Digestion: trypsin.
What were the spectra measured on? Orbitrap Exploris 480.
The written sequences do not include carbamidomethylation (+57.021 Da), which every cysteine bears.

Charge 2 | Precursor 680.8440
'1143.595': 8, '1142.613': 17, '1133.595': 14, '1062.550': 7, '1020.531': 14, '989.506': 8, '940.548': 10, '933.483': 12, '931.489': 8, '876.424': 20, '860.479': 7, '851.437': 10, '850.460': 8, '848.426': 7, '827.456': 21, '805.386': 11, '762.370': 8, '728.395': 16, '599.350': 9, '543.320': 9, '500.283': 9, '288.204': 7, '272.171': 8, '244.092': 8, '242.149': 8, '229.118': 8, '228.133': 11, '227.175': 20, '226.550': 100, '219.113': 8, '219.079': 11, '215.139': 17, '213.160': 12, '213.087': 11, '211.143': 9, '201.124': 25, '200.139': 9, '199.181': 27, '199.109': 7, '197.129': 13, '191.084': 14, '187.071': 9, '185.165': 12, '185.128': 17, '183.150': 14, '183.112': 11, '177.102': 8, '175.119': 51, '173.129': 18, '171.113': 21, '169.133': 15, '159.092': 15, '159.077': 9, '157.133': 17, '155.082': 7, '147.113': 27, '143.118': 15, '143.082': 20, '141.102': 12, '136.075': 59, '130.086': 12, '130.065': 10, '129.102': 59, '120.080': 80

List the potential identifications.
1. SMSDLVEVEVPR, probability 99%

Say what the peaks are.
175.119 (y1), 827.456 (y7), 1142.613 (y10), 728.395 (y6), 191.084 (a2), 219.079 (b2), 940.548 (y8), 599.350 (y5), 500.283 (y4), 272.171 (y2)

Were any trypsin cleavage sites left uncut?
Missed sites: 0.

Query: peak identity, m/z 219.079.
That peak, m/z 219.079, is b2: the first 2 residues (SM), charge 1+.